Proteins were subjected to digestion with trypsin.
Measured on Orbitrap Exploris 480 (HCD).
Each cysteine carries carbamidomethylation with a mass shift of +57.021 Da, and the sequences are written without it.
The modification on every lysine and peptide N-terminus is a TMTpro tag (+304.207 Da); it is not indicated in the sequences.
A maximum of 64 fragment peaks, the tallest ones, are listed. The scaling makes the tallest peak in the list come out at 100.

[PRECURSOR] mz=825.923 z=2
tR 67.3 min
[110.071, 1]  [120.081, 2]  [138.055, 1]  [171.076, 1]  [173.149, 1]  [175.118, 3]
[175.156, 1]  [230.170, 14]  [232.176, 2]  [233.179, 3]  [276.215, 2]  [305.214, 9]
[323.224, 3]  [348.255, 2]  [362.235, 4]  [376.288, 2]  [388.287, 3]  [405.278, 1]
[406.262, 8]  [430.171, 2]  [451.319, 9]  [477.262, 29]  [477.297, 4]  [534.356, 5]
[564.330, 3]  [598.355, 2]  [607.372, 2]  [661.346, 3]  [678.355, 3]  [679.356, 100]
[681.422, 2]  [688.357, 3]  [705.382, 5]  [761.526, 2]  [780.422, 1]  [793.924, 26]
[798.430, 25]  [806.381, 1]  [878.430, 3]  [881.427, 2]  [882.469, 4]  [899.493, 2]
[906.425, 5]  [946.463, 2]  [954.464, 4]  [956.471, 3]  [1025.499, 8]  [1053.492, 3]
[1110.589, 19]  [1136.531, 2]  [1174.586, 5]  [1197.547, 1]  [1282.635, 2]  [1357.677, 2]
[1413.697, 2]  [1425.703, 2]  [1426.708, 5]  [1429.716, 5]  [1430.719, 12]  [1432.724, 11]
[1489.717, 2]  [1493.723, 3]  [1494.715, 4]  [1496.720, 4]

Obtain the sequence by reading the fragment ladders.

A neutral mass of 1649.831 Da follows from the precursor at m/z 825.923 with charge 2+.

For the y series, read from the C-terminus and start from water plus a proton (19.018):
y1 451.319: +432.301 = K(+304.21)
y2 598.355: +147.036 = M(+15.99)
y 1174.586: +576.231 = residues left unassigned
Remaining mass between the last y ion and MH+: 476.25 = perhaps D + G, after taking off the terminal +304.21 (order unknown)

In the b series, reading runs from the N-terminus and begins at a proton (1.007):
b1 362.235: +361.228 = G with the terminal +304.21
b2 477.262: +115.027 = D
b4 688.357: +211.095 = perhaps N + P (order unknown)
b 906.425: +218.068 = perhaps A + M(+15.99), or M + S (order unknown)
b 1053.492: +147.067 = F
From the final b ion to the whole peptide (MH+ minus water): 579.34 = perhaps K(+304.21) + M(+15.99) (order unknown)

Result: GD<gap 211.095><gap 218.068>FM[Oxidation]K, incomplete where a mass is shown.

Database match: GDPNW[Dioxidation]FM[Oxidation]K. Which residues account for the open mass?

211.095 Da is PN, whose residues add up to 211.096.
218.068 Da is W[Dioxidation], whose residues add up to 218.069.
Calculated mass 1649.837 Da; observed 1649.831 Da.

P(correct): 90%
Labelled peaks:
- b2, 477.262
- parent-CH4SO 2+, 793.924
- y6-CH4SO, 1110.589
- y1, 451.319
- tag ion, 305.214
- a6, 1025.499
- y6, 1174.586
- b5, 906.425
- y2-CH4SO, 534.356
- b1, 362.235
- b6, 1053.492
- a5, 878.430
- b4, 688.357
- imm. F, 120.081
- y2, 598.355
- y3-CH4SO, 681.422
- b7-CH4SO, 1136.531
- y4-CH4SO, 899.493
- y4-NH3, 946.463